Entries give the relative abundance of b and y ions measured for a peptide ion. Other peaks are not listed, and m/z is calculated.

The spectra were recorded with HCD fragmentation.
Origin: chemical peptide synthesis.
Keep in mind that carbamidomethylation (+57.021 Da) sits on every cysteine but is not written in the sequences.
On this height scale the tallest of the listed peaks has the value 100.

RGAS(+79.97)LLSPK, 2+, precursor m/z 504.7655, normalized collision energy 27
765.365,15 <b7>;
678.333,16 <b6>;
557.366,8 <y5>;
383.186,4 <b7 2+>;
331.198,43 <y3>;
244.166,100 <y2>;
147.113,25 <y1>

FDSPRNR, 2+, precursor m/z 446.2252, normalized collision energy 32
744.375,1 <y6>;
717.331,2 <b6>;
629.348,1 <y5>;
603.289,1 <b5>;
372.691,4 <y6 2+>;
350.135,2 <b3>;
315.178,100 <y5 2+>;
289.162,4 <y2>;
271.662,7 <y4 2+>;
263.103,14 <b2>;
175.119,13 <y1>

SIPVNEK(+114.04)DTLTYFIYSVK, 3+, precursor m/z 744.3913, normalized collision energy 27
1591.837,2 <y12>;
1349.699,5 <y11>;
1234.672,3 <y10>;
1133.624,7 <y9>;
1020.540,41 <y8>;
1016.025,100 <y16 2+>;
993.496,2 <b16 2+>;
967.499,5 <y15 2+>;
919.492,35 <y7>;
917.965,12 <y14 2+>;
860.943,3 <y13 2+>;
796.422,3 <y12 2+>;
756.429,35 <y6>;
609.361,15 <y5>;
510.774,4 <y8 2+>;
496.277,13 <y4>;
460.250,4 <y7 2+>;
378.718,1 <y6 2+>;
333.213,8 <y3>;
298.176,1 <b3>;
246.181,2 <y2>;
201.123,20 <b2>;
147.113,3 <y1>

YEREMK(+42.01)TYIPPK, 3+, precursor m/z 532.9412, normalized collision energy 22
1256.598,2 <b9>;
1143.514,15 <b8>;
980.451,14 <b7>;
888.519,5 <y7>;
879.403,14 <b6>;
725.855,2 <b11 2+>;
718.413,58 <y6>;
717.376,29 <y11 2+>;
709.297,9 <b5>;
677.329,6 <b10 2+>;
652.855,45 <y10 2+>;
628.803,27 <b9 2+>;
617.366,29 <y5>;
578.257,4 <b4>;
572.261,31 <b8 2+>;
510.283,4 <y8 2+>;
490.729,36 <b7 2+>;
454.302,28 <y4>;
449.214,1 <b3>;
444.763,7 <y7 2+>;
440.205,56 <b6 2+>;
359.710,8 <y6 2+>;
355.152,2 <b5 2+>;
341.218,100 <y3>;
309.186,6 <y5 2+>;
293.113,9 <b2>;
244.166,8 <y2>;
147.113,5 <y1>

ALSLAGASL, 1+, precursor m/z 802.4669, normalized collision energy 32
671.372,5 <b8>;
618.346,4 <y7>;
584.340,14 <b7>;
531.314,7 <y6>;
513.303,20 <b6>;
456.282,18 <b5>;
418.230,19 <y5>;
385.245,25 <b4>;
347.193,5 <y4>;
290.171,4 <y3>;
272.160,100 <b3>;
219.134,34 <y2>;
185.128,29 <b2>;
132.102,2 <y1>

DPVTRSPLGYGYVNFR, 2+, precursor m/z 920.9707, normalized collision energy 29
1272.637,2 <y11>;
1185.605,3 <y10>;
863.457,100 <y15 2+>;
175.119,2 <y1>

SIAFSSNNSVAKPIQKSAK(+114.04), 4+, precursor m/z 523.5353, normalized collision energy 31
1183.716,2 <y10>;
1084.647,5 <y9>;
1013.610,4 <y8>;
910.487,4 <y16 2+>;
885.515,36 <y7>;
880.471,3 <b17 2+>;
836.952,100 <y15 2+>;
793.436,36 <y14 2+>;
749.920,18 <y13 2+>;
692.899,23 <y12 2+>;
675.378,7 <y5>;
635.878,27 <y11 2+>;
607.327,9 <y16 3+>;
592.362,17 <y10 2+>;
587.316,3 <b17 3+>;
558.304,5 <y15 3+>;
547.320,9 <y4>;
542.827,11 <y9 2+>;
529.293,1 <y14 3+>;
507.309,7 <y8 2+>;
506.261,2 <b5>;
500.283,2 <y13 3+>;
462.268,1 <y12 3+>;
443.261,16 <y7 2+>;
419.229,12 <b4>;
332.193,8 <y2>;
272.160,27 <b3>;
261.156,16 <y1>;
201.123,79 <b2>

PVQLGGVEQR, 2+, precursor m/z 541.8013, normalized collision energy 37
985.543,22 <y9>;
886.474,81 <y8>;
758.416,74 <y7>;
645.331,100 <y6>;
588.310,16 <y5>;
531.289,4 <y4>;
438.271,2 <b4>;
432.220,12 <y3>;
325.187,53 <b3>;
323.169,1 <y6 2+>;
303.178,35 <y2>;
197.128,47 <b2>;
175.119,16 <y1>